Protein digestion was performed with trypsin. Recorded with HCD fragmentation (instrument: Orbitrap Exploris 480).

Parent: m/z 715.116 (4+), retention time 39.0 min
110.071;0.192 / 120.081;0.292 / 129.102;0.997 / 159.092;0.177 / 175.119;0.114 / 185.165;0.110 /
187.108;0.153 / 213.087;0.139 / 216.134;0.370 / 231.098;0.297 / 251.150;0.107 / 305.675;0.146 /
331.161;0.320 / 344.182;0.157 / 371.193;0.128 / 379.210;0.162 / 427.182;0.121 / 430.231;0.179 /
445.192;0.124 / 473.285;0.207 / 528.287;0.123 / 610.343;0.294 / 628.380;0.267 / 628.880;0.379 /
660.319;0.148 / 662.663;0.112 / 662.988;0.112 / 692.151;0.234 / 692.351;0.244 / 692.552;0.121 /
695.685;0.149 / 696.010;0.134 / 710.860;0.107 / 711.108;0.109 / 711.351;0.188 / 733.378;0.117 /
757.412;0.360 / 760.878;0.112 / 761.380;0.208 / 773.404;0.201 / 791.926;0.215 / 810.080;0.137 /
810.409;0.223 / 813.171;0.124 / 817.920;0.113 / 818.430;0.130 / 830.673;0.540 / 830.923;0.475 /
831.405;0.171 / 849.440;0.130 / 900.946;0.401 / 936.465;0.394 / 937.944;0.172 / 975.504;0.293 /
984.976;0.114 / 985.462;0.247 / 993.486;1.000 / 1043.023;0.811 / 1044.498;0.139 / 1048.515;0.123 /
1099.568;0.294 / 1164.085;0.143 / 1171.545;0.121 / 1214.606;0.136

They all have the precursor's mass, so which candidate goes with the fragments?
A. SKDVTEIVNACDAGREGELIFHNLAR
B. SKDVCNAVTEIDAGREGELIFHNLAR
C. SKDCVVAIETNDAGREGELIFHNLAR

Pick A, SKDVTEIVNACDAGREGELIFHNLAR. Count of matched b and y ions: 25 for A, 15 for B and 12 for C.

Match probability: 99%
Explained peaks: 110.071 [imm(H)], 120.081 [imm(F)], 175.119 [y(1)], 213.087 [internal TE-H2O], 216.134 [b(2)], 231.098 [internal TE], 305.675 [y(5)++], 331.161 [b(3)], 344.182 [internal TEI], 379.210 [y(6)++], 430.231 [b(4)], 445.192 [internal DVTE], 473.285 [y(4)], 528.287 [y(14)+++], 610.343 [y(5)], 660.319 [b(6)], 662.663 [y(18)+++], 695.685 [y(19)+++], 710.860 [prec-NH3++++], 711.108 [prec-NH3++++ 13C], 733.378 [y(20)+++], 757.412 [y(6)], 773.404 [b(7)], 791.926 [y(14)++], 810.080 [y(22)+++], 810.409 [y(22)+++ 13C], 849.440 [y(15)++], 900.946 [y(16)++], 936.465 [y(17)++], 984.976 [y(18)-NH3++], 985.462 [b(19)-H2O++], 993.486 [y(18)++], 1043.023 [y(19)++], 1099.568 [y(20)++], 1164.085 [y(21)++], 1214.606 [y(22)++]